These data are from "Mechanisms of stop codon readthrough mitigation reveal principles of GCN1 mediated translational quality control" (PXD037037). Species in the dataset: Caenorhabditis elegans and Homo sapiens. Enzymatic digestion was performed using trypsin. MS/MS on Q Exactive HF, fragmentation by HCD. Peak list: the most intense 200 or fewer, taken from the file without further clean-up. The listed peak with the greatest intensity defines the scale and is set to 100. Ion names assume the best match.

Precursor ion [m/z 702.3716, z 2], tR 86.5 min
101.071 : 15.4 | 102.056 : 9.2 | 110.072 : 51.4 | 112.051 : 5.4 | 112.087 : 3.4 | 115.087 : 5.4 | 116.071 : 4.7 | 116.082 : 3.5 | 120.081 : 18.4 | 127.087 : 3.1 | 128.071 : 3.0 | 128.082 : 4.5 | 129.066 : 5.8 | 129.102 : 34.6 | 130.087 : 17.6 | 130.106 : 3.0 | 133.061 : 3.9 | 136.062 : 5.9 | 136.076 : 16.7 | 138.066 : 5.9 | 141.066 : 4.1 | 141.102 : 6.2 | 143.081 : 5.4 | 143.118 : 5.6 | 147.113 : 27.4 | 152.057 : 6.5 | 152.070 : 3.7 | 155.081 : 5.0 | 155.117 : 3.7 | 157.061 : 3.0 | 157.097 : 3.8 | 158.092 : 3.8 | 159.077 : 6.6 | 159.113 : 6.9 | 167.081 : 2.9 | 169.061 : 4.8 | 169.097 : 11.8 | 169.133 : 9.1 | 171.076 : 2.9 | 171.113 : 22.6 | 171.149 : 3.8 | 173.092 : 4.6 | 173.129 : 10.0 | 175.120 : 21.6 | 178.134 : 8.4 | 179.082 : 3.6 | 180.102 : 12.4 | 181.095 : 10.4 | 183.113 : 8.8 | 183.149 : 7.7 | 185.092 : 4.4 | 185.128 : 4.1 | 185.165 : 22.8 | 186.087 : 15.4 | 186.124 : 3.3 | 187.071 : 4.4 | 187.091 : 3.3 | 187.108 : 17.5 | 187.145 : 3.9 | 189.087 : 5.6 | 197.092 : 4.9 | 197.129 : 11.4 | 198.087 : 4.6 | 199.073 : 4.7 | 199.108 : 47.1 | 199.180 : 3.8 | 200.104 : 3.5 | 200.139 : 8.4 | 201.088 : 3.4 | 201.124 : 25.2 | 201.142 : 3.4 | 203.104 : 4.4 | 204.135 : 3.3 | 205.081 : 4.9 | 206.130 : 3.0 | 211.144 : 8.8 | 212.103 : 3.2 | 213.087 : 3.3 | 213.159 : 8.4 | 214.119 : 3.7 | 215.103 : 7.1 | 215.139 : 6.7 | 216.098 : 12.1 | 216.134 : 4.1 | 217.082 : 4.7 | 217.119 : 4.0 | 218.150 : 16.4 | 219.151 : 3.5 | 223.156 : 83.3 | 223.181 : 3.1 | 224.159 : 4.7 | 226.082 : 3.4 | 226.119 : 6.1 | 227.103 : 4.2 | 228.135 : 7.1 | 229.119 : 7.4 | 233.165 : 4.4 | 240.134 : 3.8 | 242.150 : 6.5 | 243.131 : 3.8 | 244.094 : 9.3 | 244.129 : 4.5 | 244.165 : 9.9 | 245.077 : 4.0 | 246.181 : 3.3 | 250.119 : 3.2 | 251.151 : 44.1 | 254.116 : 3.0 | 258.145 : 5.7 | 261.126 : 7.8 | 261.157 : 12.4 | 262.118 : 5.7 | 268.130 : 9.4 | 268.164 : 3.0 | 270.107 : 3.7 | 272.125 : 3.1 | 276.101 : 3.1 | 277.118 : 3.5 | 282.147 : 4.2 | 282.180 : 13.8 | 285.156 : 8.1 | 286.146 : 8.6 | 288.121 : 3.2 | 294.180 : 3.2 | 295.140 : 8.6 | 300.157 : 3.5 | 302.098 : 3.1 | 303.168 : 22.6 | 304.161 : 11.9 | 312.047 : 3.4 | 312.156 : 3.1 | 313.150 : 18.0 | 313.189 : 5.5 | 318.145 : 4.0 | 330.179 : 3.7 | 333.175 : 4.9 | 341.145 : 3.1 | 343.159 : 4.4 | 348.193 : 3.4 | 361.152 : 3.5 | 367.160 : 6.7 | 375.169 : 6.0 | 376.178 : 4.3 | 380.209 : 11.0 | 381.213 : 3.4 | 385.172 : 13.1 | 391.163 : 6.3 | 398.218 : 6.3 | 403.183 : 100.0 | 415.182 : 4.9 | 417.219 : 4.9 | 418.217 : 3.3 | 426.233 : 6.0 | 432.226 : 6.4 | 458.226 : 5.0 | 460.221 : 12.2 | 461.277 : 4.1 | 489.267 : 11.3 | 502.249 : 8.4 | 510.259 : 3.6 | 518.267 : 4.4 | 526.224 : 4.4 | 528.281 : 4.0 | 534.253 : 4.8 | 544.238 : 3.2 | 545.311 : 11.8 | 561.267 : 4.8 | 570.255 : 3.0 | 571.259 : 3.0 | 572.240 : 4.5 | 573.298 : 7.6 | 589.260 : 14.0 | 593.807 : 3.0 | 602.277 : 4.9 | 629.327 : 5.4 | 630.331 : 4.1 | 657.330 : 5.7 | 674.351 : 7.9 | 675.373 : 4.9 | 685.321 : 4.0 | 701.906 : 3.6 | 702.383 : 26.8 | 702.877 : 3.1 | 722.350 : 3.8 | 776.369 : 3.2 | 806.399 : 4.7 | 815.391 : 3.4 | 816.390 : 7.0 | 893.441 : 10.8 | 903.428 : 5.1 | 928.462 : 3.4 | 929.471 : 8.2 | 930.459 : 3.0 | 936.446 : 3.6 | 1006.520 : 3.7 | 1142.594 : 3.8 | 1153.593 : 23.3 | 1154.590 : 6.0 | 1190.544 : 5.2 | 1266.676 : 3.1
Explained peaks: 147.113: y1; 218.150: y2; 333.175: y3; 489.267: y5; 675.373: y6; 893.441: y8; 1006.520: y9; 1153.593: y10; 1266.676: y11; 251.151: b2; 398.218: b3; 129.102: y1-H2O; 130.087: y1-NH3; 200.139: y2-H2O; 201.124: y2-NH3; 380.209: b3-H2O; 223.156: a2; 272.125: GVD internal; 330.179: FLS-H2O internal; 343.159: GVDA internal; 348.193: FLS internal; 375.169: MK[Carboxymethyl]G internal; 458.226: K[Carboxymethyl]GVD internal; 461.277: IFLS internal; 518.267: LSMK[Carboxymethyl] internal; 110.072: imm. H; 120.081: imm. F; 130.106: y1-H2O isotope; 224.159: a2 isotope; 381.213: b3-H2O isotope; 1154.590: y10 isotope
Suggested sequence: HIFLSMK[Carboxymethyl]GVDAK [likely, 75%]